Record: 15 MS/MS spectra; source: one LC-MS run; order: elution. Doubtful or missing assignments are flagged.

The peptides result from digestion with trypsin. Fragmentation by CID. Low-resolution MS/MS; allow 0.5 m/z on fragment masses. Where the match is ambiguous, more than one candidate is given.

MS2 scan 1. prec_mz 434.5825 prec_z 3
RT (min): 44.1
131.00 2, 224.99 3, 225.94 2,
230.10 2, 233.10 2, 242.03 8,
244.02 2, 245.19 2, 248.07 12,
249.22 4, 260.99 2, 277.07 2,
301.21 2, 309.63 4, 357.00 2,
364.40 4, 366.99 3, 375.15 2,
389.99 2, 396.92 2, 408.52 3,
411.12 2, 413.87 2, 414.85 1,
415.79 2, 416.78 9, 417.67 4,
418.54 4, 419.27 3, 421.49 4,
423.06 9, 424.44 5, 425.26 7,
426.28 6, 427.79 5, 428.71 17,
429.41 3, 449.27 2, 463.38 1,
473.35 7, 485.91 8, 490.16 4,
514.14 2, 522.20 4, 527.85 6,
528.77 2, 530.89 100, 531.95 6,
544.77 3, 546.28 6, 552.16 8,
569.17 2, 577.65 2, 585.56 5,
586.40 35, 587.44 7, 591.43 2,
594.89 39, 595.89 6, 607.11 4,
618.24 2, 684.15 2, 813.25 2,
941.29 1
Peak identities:
* 248.07 = y2 +TK
* 490.16 = y4 +LQ(+0.98)
* 416.78 = y7 2+ +VDK
* 530.89 = y9 2+ +DL
* 594.89 = y10 2+ +Q
* 242.03 = b2 +LQ
* 527.85 = b9 2+
* 230.10 = y2-H2O
* 428.71 = p-H2O 3+
First choice: LQDLVDKLQ(+0.98)TK
Confidence: 0.98
Competing matches: none close
PTMs: deamidation on Q9

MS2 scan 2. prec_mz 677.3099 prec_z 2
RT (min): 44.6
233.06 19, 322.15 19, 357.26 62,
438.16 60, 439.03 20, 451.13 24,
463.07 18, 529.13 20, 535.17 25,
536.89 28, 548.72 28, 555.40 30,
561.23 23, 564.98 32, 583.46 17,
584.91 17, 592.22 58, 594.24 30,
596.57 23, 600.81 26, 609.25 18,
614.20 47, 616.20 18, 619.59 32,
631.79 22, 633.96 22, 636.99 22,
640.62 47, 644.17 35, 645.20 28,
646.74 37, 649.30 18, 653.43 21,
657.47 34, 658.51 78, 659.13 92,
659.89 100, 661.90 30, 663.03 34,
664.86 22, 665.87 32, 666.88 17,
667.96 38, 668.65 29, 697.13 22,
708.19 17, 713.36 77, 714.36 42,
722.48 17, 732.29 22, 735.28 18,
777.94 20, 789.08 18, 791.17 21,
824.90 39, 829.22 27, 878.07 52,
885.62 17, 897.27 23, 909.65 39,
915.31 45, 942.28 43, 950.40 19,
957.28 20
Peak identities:
* 322.15 = y2 +FR
* 451.13 = y3 +E
* 697.13 = y5 +MN(+0.98)
* 592.22 = y9 2+
* 529.13 = b5
* 657.47 = b6 +Q
* 667.96 = p-H2O 2+
First choice: GITQEQMN(+0.98)EFR
Confidence: 0.45
Competing matches: GITQEQ(+0.98)MNEFR (confidence 0.35); another sequence or form (confidence 0.20)
These differ only in where the modification sits.

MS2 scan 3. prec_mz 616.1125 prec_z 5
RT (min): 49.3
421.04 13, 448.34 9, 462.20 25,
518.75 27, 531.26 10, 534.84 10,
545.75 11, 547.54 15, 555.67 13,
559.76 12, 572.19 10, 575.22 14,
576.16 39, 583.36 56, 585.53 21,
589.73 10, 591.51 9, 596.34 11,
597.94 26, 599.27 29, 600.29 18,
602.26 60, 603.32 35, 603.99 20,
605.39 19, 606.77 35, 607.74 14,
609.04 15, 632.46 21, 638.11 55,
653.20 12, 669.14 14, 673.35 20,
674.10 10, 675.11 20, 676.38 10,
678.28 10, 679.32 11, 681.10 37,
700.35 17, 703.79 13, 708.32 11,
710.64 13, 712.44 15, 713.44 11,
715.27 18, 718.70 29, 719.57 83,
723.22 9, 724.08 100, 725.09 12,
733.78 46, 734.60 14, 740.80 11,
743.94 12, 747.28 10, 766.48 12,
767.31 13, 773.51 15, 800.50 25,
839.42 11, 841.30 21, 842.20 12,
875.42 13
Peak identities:
* 841.30 = y8
* 638.11 = y18 3+
* 681.10 = y19 3+ +E
* 583.36 = b10 2+
* 839.42 = b15 2+
* 842.20 = y8 isotope
First choice: ALSDHHVYLEGTLLKPNM(+15.99)VTPGHACTQK
Confidence: 0.65
Competing matches: ALSDHHVYLEGTLLKPNMVTP(+15.99)GHACTQK (confidence 0.10); ALSDHHVYLEGTLLKP(+15.99)NMVTPGHACTQK (confidence 0.10); another sequence or form (confidence 0.15)
These differ only in where the modification sits.

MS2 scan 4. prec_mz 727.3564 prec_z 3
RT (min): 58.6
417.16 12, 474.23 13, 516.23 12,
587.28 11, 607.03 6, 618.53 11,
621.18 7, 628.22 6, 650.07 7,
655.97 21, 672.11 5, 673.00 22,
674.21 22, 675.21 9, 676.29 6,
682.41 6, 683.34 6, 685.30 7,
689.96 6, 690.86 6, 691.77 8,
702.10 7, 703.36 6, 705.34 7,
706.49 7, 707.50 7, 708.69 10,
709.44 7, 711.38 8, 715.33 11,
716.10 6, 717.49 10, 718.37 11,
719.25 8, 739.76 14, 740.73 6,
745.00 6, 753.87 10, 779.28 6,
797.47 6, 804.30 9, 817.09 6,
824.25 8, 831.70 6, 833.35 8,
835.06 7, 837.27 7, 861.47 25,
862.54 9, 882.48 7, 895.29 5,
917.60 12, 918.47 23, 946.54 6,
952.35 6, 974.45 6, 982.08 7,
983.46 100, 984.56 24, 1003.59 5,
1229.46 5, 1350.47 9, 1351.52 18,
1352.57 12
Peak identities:
* 417.16 = y3 +LQ(+0.98)R
* 516.23 = y4 +V
* 587.28 = y5 +A
* 837.27 = y7 +YS
* 952.35 = y8 +D
* 618.53 = y11 2+ +PAD
* 682.41 = y12 2+ +K
* 739.76 = y13 2+ +D
* 804.30 = y14 2+ +E
* 861.47 = y15 2+ +N
* 983.46 = y17 2+ +ML
* 655.97 = y17 3+
* 753.87 = b13 2+
* 797.47 = b14 2+ +S
* 882.48 = b16 2+ +AV
* 1003.59 = b18 2+ +LQ(+0.98)
* 685.30 = b6-NH3
First choice: TLMLNEDKPADDYSAVLQ(+0.98)R
Confidence: 0.95
Competing matches: none close
PTMs: deamidation on Q18

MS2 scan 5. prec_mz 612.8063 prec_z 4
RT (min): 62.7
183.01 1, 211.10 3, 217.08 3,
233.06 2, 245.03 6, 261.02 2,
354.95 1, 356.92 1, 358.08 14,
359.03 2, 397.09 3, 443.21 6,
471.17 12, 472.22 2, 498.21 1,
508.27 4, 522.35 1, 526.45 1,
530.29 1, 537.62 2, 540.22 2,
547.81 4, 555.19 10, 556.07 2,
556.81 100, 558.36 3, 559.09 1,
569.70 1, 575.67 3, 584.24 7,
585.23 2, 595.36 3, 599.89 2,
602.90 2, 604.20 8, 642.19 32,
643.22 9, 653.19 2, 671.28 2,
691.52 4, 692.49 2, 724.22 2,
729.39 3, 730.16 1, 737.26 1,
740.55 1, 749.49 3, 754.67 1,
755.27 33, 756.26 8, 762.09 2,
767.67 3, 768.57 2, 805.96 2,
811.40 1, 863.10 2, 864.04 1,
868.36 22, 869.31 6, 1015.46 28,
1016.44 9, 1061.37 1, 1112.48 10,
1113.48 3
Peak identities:
* 397.09 = y3 +YSK
* 642.19 = y11 2+
* 749.49 = y13 2+ +NT
* 691.52 = y18 3+
* 217.08 = y2-NH3
* 245.03 = b2-NH3
* 358.08 = b3-H2O
* 359.03 = b3-H2O isotope
First choice: FNNFSLNLNTNHGHILVDYSK isolated at M+1
Confidence: 0.45
Competing matches: FNN(+0.98)FSLNLNTNHGHILVDYSK (confidence 0.05); FNNFSLN(+0.98)LNTNHGHILVDYSK (confidence 0.05); another sequence or form (confidence 0.45)

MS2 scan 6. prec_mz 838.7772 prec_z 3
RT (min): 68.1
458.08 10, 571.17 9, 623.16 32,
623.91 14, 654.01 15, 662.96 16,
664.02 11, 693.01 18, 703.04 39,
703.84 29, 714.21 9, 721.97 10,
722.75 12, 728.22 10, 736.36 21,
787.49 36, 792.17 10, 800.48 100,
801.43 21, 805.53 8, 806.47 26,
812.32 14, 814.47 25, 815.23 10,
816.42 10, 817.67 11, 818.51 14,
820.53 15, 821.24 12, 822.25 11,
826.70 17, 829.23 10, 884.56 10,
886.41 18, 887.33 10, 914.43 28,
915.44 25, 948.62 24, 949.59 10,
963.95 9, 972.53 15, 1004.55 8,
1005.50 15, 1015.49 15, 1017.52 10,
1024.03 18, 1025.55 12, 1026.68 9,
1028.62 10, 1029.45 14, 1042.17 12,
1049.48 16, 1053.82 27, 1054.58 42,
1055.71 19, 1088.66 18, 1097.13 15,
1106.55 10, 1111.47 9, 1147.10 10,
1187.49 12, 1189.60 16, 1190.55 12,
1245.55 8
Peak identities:
* 817.67 = y8
* 914.43 = y9 +P
* 1189.60 = y11 +FQ
* 787.49 = y14 2+ +FTH
* 1028.62 = y19 2+
* 571.17 = b5
* 1187.49 = b11
* 662.96 = b12 2+ +H
* 736.36 = b13 2+ +F
* 884.56 = b16 2+ +QPA
* 948.62 = b17 2+ +Q
* 1025.55 = y10-NH3
* 458.08 = b4 or y9 2+
* 800.48 = b14 2+ or y22 3+
* 1026.68 = y10-NH3 isotope
* 1190.55 = y11 isotope
First choice: DRADLPTLGFTHFQPAQLTTVGK isolated at M+1
Confidence: 0.90
Competing matches: none close
PTMs: none

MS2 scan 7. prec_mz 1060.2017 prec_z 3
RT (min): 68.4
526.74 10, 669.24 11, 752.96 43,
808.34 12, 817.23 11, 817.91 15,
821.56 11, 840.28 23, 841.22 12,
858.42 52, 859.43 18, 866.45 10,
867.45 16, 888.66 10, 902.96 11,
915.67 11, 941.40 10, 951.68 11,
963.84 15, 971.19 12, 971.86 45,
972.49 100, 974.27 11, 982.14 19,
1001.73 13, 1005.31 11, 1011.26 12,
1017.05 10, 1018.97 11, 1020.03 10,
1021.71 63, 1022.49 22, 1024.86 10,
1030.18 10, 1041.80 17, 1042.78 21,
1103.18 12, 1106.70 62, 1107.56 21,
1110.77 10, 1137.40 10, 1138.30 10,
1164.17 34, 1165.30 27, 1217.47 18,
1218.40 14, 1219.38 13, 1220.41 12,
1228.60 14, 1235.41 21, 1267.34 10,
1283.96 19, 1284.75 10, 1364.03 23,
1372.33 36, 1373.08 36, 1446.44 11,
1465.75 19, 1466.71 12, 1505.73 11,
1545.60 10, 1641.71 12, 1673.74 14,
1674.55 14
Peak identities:
* 840.28 = y7
* 526.74 = y9 2+ +PD
* 752.96 = y13 2+
* 817.23 = y14 2+ +E
* 972.49 = y17 2+ +PIV
* 1021.71 = y18 2+ +V
* 1106.70 = y20 2+ +GI
* 1164.17 = y21 2+ +N(+0.98)
* 1372.33 = y24 2+ +C(+57.02)QQ
* 1235.41 = b11
* 1673.74 = b15
* 1005.31 = b9-H2O
* 1217.47 = b11-H2O
* 941.40 = b17-H2O 2+
* 1103.18 = b20-H2O 2+
* 1373.08 = b25-NH3 2+ or b25-H2O 2+
* 841.22 = y7 isotope
* 1218.40 = b11-H2O isotope
* 1674.55 = b15 isotope
First choice: YASIC(+57.02)QQN(+0.98)GIVPIVEPEILPDGDHDLKR isolated at M+1
Confidence: 0.90
Competing matches: none close
PTMs: carbamidomethylation on C5 and deamidation on N8

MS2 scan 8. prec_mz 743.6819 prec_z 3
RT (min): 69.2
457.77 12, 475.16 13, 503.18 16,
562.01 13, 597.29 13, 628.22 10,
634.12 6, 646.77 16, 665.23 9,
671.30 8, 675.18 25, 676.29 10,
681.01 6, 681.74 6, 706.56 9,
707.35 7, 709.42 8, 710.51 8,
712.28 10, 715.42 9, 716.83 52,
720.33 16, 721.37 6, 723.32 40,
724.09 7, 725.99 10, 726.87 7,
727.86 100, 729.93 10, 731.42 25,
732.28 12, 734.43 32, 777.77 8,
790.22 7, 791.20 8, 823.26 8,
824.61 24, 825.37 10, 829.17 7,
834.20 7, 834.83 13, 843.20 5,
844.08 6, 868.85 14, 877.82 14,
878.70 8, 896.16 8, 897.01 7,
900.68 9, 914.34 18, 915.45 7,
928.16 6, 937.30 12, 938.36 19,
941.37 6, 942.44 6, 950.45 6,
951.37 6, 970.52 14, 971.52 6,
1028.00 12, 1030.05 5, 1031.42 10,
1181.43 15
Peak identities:
* 475.16 = y4
* 675.18 = y6 +IS
* 790.22 = y7 +D
* 937.30 = y8 +F
* 723.32 = b7
* 597.29 = b13 2+
* 646.77 = b14 2+ +V
* 720.33 = b15 2+ +F
* 777.77 = b16 2+ +D
* 834.83 = b17 2+ +I
* 877.82 = b18 2+ +S
* 970.52 = b20 2+ +NA
* 671.30 = b15-H3PO4 2+
* 829.17 = b18-H3PO4 2+
* 868.85 = b18-H2O 2+
* 938.36 = a10
* 562.01 = y5 or b12 2+
* 1028.00 = b21 2+ or y21-H2O 2+
* 676.29 = y6 isotope
First choice: RGT(+79.97)GGVDTAAVGAVFDISNADR
Confidence: 0.75
Competing matches: RGTGGVDT(+79.97)AAVGAVFDISNADR (confidence 0.15)
These differ only in where the modification sits.

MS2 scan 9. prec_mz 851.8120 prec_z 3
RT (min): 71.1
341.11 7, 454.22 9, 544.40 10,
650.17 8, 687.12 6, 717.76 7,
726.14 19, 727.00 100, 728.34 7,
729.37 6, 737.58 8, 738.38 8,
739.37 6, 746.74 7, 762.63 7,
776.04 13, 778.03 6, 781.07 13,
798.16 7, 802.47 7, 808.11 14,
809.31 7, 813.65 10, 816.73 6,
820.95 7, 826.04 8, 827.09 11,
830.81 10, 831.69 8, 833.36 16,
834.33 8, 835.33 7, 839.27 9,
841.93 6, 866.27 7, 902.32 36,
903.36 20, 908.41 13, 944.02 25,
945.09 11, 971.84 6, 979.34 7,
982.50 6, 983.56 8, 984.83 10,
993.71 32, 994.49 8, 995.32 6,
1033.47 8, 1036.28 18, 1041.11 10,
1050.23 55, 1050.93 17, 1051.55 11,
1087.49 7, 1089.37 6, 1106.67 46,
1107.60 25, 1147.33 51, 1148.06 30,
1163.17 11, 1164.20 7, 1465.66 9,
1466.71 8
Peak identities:
* 902.32 = y8
* 1087.49 = y10 +GK
* 908.41 = y17 2+
* 944.02 = y18 2+ +A
* 993.71 = y19 2+ +V
* 1050.23 = y20 2+ +I
* 1106.67 = y21 2+ +I
* 1163.17 = y22 2+ +I
* 776.04 = y22 3+
* 341.11 = b3 +LNI
* 454.22 = b4 +I
* 737.58 = b7 +IVA
* 1465.66 = b14
* 826.04 = b16 2+ +GK
* 727.00 = b21 3+
* 1147.33 = b22 2+ +D
* 1041.11 = y20-H2O 2+
* 544.40 = y10 2+ or y15 3+
* 903.36 = y8 isotope
* 1466.71 = b14 isotope
First choice: LNIIIVAEGAIDKN(+0.98)GKPITSEDIK isolated at M+1
Confidence: 0.90
Competing matches: none close
PTMs: deamidation on N14

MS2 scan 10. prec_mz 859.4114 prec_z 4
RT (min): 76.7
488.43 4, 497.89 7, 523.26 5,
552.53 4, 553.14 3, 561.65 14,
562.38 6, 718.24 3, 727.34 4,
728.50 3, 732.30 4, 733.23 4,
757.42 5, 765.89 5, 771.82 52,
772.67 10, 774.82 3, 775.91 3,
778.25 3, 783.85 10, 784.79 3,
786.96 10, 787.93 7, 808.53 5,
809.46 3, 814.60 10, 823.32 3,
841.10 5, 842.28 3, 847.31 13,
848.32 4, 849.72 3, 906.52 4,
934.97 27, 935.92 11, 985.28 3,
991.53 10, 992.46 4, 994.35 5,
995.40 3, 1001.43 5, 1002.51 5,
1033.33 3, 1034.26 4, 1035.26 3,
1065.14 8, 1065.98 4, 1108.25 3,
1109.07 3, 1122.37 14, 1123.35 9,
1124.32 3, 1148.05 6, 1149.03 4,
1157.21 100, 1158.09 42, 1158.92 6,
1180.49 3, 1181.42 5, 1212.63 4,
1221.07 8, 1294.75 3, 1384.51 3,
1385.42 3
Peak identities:
* 906.52 = y16 2+
* 991.53 = y18 2+ +IG
* 1065.14 = y19 2+ +F
* 1157.21 = y21 2+ +PS
* 771.82 = y21 3+
* 1221.07 = y22 2+ +Q
* 814.60 = y22 3+
* 1294.75 = y23 2+ +F
* 847.31 = b7
* 994.35 = b8 +F
* 1122.37 = b9 +Q
* 561.65 = b9 2+
* 783.85 = b13 2+ or b21 3+
* 934.97 = y17 2+ or y25 3+
* 848.32 = b7 isotope
* 995.40 = b8 isotope
* 1123.35 = b9 isotope
First choice: FRCPETLFQPSFIGMESAGIHETTYNSIMK
Confidence: 0.90
Competing matches: none close
PTMs: none

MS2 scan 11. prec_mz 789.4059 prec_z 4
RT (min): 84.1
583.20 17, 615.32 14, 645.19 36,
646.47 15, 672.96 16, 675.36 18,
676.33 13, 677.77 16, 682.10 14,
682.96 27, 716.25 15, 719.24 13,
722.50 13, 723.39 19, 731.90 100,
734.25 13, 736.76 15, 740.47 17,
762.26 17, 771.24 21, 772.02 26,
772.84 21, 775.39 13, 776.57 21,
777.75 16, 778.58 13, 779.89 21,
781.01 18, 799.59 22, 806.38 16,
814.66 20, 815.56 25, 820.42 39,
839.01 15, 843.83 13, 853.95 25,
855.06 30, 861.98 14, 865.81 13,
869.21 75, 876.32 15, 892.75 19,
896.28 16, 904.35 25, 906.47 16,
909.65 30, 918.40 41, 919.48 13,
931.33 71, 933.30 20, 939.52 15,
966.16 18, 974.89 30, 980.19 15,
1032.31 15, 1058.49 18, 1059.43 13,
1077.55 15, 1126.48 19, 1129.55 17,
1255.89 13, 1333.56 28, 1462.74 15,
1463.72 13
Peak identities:
* 645.19 = y5
* 1126.48 = y10
* 853.95 = y15 2+
* 918.40 = y16 2+ +Q
* 974.89 = y17 2+ +I
* 820.42 = y22 3+
* 869.21 = y23 3+ +F
* 931.33 = y25 3+ +DA
* 1462.74 = y13-NH3
* 775.39 = b7-H2O
* 740.47 = y13 2+ or y6-H2O
* 1463.72 = y13-NH3 isotope
First choice: TNFDAFPDKVAIQLNDTHPSLAIPELMR isolated at M+1
Confidence: 0.70
Competing matches: TNFDAFPDKVAIQ(+0.98)LNDTHPSLAIPELMR (confidence 0.05); TN(+0.98)FDAFPDKVAIQLNDTHPSLAIPELMR (confidence 0.05); TNFDAFPDKVAIQLN(+0.98)DTHPSLAIPELMR (confidence 0.05)

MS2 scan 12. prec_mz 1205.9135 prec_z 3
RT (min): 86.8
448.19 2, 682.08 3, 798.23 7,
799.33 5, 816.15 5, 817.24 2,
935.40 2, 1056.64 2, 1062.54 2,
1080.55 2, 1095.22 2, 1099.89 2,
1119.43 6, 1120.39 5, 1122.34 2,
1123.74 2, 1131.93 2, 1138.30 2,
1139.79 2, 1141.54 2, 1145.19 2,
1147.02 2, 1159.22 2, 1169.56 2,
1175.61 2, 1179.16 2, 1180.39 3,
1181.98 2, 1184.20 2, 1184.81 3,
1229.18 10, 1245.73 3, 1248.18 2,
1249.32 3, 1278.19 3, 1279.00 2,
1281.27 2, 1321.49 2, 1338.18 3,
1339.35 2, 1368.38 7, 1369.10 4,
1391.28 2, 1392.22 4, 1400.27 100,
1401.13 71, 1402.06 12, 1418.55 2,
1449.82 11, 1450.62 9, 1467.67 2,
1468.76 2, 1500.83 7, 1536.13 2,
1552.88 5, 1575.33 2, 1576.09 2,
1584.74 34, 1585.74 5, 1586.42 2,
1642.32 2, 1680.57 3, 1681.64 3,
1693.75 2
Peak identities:
* 1180.39 = y20 2+
* 1229.18 = y21 2+ +P
* 1400.27 = y24 2+ +PFV
* 1449.82 = y25 2+ +V
* 1500.83 = y26 2+ +T
* 1536.13 = y27 2+ +A
* 1584.74 = y28 2+ +P
* 448.19 = b4
* 1184.81 = b22 2+
* 1249.32 = b23 2+ +E
First choice: IGYNPATVPFVPISGWHGDN(+0.98)MLEPSPNM(+15.99)PWFK
Confidence: 0.55
Competing matches: IGYNPATVPFVPISGWHGDN(+0.98)MLEPSP(+15.99)NMPWFK (confidence 0.10); IGYNPATVPFVPISGWHGDN(+0.98)MLEPSPNMP(+15.99)WFK (confidence 0.10); another sequence or form (confidence 0.25)
These differ only in where the modification sits.

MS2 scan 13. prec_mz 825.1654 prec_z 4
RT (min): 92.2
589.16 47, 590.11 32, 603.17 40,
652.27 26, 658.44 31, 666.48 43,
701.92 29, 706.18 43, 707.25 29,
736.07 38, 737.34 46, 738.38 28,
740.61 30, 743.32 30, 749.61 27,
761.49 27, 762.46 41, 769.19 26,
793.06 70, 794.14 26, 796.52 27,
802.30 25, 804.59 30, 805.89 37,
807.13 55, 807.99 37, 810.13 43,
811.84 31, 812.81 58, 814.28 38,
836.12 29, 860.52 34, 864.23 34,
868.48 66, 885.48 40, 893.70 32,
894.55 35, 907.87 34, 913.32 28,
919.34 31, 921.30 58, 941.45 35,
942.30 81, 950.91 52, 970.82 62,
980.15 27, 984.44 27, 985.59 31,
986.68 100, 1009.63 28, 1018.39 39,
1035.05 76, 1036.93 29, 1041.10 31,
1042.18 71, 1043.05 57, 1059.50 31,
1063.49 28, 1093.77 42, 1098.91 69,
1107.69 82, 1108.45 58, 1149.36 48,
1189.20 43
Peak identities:
* 603.17 = y5
* 706.18 = y6 +C
* 864.23 = y8 +AS
* 921.30 = y9 +G
* 1063.49 = y20 2+
* 761.49 = b8
* 652.27 = b14 2+
* 701.92 = b15 2+ +V
* 894.55 = b19 2+
* 950.91 = b20 2+ +L
* 1107.69 = b23 2+ +ALE
* 1189.20 = b24 2+ +Y
* 743.32 = b8-H2O
* 986.68 = b21 2+ or y29 3+
First choice: VLGAHILGPGAGEMVNEAALALEYGASCEDIAR
Confidence: 0.90
Competing matches: none close
PTMs: none

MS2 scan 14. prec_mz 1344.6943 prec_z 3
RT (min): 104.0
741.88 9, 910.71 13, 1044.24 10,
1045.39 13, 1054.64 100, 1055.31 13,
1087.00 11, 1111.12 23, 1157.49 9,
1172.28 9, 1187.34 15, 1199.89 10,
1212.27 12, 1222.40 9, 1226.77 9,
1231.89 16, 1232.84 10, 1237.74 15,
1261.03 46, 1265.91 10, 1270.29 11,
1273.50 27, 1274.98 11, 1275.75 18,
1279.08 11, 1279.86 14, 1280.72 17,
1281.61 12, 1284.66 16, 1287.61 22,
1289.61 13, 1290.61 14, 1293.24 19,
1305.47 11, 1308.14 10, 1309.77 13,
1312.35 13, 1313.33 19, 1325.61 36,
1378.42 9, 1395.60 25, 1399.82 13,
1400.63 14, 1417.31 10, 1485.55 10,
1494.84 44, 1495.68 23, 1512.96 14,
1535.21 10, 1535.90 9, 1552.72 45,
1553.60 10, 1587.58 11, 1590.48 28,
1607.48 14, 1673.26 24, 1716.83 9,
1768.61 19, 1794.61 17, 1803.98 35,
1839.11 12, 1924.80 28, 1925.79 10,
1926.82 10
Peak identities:
* 1400.63 = y10
* 1054.64 = y17 2+
* 1111.12 = y18 2+ +I
* 1325.61 = y23 2+
* 1494.84 = y26 2+ +PLQ
* 1552.72 = y27 2+ +D
* 1673.26 = y29 2+ +NQ
* 1716.83 = y30 2+ +S
* 1768.61 = y31 2+ +C
* 1803.98 = y32 2+ +A
* 1924.80 = b19
* 1237.74 = y21-H2O 2+ or b12-NH3
* 1925.79 = b19 isotope
First choice: LQIAACSNQDPLQGTTGLIPLLGIDVWEHAYYLQYK
Confidence: 0.90
Competing matches: none close
PTMs: none

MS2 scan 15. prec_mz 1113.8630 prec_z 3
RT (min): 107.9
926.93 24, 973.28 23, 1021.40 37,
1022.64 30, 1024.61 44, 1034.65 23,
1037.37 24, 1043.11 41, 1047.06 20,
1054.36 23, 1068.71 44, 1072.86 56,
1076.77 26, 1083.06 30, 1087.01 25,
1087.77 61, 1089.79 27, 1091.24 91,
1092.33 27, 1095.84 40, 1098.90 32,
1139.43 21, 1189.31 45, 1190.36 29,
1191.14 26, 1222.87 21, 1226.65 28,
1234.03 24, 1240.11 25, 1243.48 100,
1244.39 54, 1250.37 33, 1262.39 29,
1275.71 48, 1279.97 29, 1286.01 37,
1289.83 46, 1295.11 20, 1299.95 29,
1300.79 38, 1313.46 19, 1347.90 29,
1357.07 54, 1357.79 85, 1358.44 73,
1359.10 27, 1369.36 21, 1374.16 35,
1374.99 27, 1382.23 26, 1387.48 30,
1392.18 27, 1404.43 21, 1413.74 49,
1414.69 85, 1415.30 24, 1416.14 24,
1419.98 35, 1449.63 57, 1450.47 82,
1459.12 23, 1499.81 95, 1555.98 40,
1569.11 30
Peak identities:
* 1243.48 = y20 2+
* 1300.79 = y21 2+ +D
* 1357.79 = y22 2+ +N
* 1555.98 = y26 2+
* 1449.63 = y24 2+ or b24 2+
First choice: VEIVAINDPFIDLNYM(+15.99)VYMFQYDSTHGK isolated at M+1
Confidence: 0.70
Competing matches: another sequence or form (confidence 0.30)